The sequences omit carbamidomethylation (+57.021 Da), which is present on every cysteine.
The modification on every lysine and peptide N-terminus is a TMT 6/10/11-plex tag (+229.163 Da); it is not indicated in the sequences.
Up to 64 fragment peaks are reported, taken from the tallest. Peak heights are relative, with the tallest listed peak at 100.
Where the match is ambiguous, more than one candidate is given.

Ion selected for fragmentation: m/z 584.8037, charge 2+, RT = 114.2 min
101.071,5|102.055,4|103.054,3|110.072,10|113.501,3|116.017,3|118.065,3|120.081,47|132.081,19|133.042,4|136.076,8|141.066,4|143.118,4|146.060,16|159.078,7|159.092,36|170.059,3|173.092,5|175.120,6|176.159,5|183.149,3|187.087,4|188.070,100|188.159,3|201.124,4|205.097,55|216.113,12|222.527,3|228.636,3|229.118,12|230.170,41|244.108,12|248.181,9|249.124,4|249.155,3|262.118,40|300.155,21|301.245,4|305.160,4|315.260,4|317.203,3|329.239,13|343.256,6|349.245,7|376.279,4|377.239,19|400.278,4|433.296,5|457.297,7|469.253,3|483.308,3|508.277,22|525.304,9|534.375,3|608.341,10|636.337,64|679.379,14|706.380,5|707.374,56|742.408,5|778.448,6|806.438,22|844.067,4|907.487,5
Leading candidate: FMQAVTGW
Conf.: very high, 99%
Modified residues: only the fixed ones
Molecular formula: C52[13C]4H82N11[15N]O13S
Precursor mass error: -1.8 ppm
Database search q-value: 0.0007
Organism: Canis lupus
Termini: one end was not made by the enzyme
Assigned peaks:
101.07 imm. Q
120.08 imm. F
141.07 internal-TG-18
159.08 internal-TG
159.09 imm. W
187.09 y1-18
201.12 internal-VT
205.10 y1
230.17 cleaved tag
244.11 y2-18
262.12 y2
349.25 a1
377.24 b1
508.28 b2
608.34 a3
636.34 b3
679.38 a4
707.37 b4
778.45 a5
806.44 b5
907.49 b6

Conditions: Taxon: Canis lupus familiaris. Sample details: material: cerebrospinal fluid. The proteins underwent trypsin digestion. MS/MS acquired on Q Exactive Plus.